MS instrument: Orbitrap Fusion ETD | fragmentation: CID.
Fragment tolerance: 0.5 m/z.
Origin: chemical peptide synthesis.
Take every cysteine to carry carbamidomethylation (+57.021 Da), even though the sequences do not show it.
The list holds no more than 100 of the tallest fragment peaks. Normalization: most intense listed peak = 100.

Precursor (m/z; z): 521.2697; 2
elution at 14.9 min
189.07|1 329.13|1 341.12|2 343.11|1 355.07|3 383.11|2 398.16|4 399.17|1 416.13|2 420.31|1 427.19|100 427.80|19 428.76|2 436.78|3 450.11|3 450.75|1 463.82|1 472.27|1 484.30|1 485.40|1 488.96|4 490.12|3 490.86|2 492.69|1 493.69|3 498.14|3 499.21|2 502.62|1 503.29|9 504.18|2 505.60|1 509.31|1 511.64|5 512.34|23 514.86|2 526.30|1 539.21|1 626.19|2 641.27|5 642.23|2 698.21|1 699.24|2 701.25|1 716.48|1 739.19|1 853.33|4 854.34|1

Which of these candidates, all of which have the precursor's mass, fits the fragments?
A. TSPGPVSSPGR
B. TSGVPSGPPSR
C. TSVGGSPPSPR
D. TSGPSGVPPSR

Candidate A. Ion matches (b and y): 10 for A, 4 for B, 4 for C and 6 for D.

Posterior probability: 0.99
Marked peaks: 398.16 = y4-18, 427.19 = y9^2, 503.29 = y5, 504.18 = y5 isotope, 512.34 = p-18^2, 853.33 = y9, 854.34 = y9 isotope